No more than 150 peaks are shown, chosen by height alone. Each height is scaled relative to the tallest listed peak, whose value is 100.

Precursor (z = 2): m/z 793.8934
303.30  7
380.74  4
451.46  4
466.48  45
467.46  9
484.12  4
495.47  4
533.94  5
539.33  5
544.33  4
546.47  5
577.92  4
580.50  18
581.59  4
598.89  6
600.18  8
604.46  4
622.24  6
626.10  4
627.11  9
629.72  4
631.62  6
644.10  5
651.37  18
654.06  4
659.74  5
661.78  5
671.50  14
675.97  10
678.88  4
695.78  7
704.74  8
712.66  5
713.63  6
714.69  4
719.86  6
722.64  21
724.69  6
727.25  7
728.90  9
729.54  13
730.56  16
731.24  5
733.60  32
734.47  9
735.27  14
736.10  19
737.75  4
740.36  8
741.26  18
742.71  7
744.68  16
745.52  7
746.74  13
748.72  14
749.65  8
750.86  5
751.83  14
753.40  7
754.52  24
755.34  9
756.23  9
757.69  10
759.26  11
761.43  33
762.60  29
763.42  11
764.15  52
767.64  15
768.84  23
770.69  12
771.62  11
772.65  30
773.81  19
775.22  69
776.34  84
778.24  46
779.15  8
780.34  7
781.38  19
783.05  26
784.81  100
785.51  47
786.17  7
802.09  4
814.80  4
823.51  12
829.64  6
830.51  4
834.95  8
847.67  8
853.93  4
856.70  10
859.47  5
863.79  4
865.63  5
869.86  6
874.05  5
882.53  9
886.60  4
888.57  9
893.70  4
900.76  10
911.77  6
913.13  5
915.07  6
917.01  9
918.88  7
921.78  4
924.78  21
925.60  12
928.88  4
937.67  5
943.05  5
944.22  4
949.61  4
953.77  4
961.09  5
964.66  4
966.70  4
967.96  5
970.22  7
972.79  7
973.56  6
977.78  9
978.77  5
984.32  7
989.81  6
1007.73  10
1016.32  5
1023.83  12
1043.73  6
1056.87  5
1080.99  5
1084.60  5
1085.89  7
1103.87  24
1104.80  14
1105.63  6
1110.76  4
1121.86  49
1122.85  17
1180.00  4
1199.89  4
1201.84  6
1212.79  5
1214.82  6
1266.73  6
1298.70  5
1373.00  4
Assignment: ASGSSSSVTTAANPPPR
Est. probability: 0.99
Modifications: none
Calculated mass: 1585.7696 Da
Stretches of unproven order: A1-S4, P14-R17
Annotation: 466.48 [y(4)] | 580.50 [y(5) +N] | 651.37 [y(6) +A] | 722.64 [y(7) +A] | 823.51 [y(8) +T] | 924.78 [y(9) +T] | 1023.83 [y(10) +V] | 1110.76 [y(11) +S] | 303.30 [b(4)] | 865.63 [b(10)] | 1007.73 [b(12) +AA] | 1121.86 [b(13) +N] | 546.47 [b(7)-H2O] | 784.81 [prec-H2O^2] | 467.46 [y(4) isotope] | 581.59 [y(5) isotope] | 925.60 [y(9) isotope] | 1122.85 [b(13) isotope]

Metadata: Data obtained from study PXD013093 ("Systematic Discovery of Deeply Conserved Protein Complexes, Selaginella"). Sampled organism(s): Selaginella moellendorffii. Experimental condition: run type: fraction series; material: green tissue; extract: native protein extract, size exclusion chromatography; fraction: SEC fraction 20. Cleaved with trypsin. Run on Orbitrap Fusion Lumos. MS2 resolution: low (0.5 m/z tolerance).